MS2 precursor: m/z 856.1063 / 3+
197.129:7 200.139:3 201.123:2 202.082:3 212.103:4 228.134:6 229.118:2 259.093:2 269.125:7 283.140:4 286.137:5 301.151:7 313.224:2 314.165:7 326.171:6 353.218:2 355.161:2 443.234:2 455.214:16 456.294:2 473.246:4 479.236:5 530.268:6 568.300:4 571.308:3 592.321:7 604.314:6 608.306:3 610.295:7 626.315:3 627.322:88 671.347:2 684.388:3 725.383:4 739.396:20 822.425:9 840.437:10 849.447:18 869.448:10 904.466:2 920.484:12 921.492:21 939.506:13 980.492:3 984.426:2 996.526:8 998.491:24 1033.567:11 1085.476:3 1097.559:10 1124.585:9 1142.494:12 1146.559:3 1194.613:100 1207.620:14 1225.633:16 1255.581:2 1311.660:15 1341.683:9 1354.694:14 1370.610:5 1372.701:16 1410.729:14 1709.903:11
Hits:
#1 NINHLFTVGQTFPVEEIPGPNSR (0.99)
Modified residues: none
Calculated monoisotopic mass: 2565.2976 Da
Precursor mass error: -0.2 ppm
Cleavages seen: 16 of 22
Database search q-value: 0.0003
From protein: Transcription initiation factor TFIID subunit 1 (TAF1, P46677)
Neutral mass: 2565.297 Da
Residues the ladder does not order: N1-I2, N3-H4, E16-I17, P20-R23
Ion assignments:
197.13 internal PV
200.14 a2+
201.12 internal TV
202.08 internal NS
212.10 internal PN
228.13 b2+
229.12 internal VE
259.09 internal EE
269.13 internal GPN
314.17 y6++
326.17 internal PVE
455.21 internal PVEE
473.25 y4+
479.24 b4+
530.27 y5+
568.30 internal PVEEI
592.32 b5+
604.31 b11-H2O++
610.30 y6-NH3+
627.32 y6+
671.35 y12++
739.40 b6+
822.43 b7-H2O+
840.44 b7+
869.45 y8+
921.49 b8-H2O+
939.51 b8+
996.53 b9+
998.49 y9+
1097.56 y10+
1124.59 b10+
1194.61 y11+
1207.62 b11-H2O+
1225.63 b11+
1341.68 y12+
1354.69 b12-H2O+
1372.70 b12+

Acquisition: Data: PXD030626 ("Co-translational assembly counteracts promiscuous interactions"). Source species: Saccharomyces cerevisiae. The sample: material: affinity pull-down eluate. The sample was digested using trypsin. Spectra from Orbitrap Fusion Lumos. Fragment peaks have been charge-reduced to 1+ wherever their charge could be determined.